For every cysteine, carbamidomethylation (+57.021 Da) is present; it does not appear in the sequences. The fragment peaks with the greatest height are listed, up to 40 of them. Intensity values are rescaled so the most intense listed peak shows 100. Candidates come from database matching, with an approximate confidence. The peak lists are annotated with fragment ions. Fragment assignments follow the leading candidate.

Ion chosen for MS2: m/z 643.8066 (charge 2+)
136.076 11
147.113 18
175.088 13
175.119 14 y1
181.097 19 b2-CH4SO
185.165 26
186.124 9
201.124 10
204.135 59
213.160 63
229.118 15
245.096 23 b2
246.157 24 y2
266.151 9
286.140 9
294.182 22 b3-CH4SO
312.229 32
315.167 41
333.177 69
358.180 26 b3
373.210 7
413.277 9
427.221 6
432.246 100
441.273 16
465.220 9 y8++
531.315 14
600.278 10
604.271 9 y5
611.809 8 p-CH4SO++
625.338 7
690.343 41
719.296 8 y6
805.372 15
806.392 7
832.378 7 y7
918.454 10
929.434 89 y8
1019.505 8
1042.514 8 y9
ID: M[+15.9949]PLPLDENDAR
ID confidence: 99%
Monoisotopic mass: 1285.5973 Da; Error: +1.1 ppm; Bond coverage: 7 of 10; From protein: Carboxylesterase type B domain-containing protein (A0A8R2ALI7); Residues: 459-469; Species: Bombyx mori; Measured neutral mass: 1285.599 Da; Residues whose order the peaks leave open: M1-P2, E7-D9

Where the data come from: The sample was sourced from Bombyx mori. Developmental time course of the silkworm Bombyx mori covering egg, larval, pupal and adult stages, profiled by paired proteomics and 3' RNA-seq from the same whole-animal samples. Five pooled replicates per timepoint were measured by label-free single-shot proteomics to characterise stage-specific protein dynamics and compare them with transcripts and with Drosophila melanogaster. Sample conditions: material: whole animal; time: egg, freshly laid (white); stage: egg. Digest: trypsin. Which instrument and fragmentation? Orbitrap Exploris 480 and HCD.